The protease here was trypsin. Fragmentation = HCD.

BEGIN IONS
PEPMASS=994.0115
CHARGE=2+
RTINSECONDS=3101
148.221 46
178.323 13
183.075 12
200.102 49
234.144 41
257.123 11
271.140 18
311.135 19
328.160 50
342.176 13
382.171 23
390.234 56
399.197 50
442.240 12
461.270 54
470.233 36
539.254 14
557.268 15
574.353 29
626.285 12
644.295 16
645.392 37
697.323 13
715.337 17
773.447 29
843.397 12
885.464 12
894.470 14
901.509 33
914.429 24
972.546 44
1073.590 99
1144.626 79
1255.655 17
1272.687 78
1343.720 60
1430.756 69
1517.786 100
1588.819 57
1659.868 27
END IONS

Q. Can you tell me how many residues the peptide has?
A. 21 residues.

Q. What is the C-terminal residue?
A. Lysine, K.

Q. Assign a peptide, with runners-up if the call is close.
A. AQQAASSAQATAQQALAGVSK, near certain

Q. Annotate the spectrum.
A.
183.075	b2-NH3
200.102	b2
234.144	y2
257.123	internal QQ
271.140	internal QAA
311.135	b3-NH3
328.160	b3
382.171	b4-NH3
390.234	y4
399.197	b4
442.240	a5
461.270	y5
470.233	b5
539.254	b6-H2O
557.268	b6
574.353	y6
626.285	b7-H2O
644.295	b7
645.392	y7
697.323	b8-H2O
715.337	b8
773.447	y8
843.397	b9
885.464	y19-H2O(2+)
894.470	y19(2+)
901.509	y9
914.429	b10
972.546	y10
1073.590	y11
1144.626	y12
1255.655	y13-NH3
1272.687	y13
1343.720	y14
1430.756	y15
1517.786	y16
1588.819	y17
1659.868	y18

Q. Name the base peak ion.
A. Identity of m/z 1517.786: y16 - the last 16 residues (SSAQATAQQALAGVSK), charge 1+.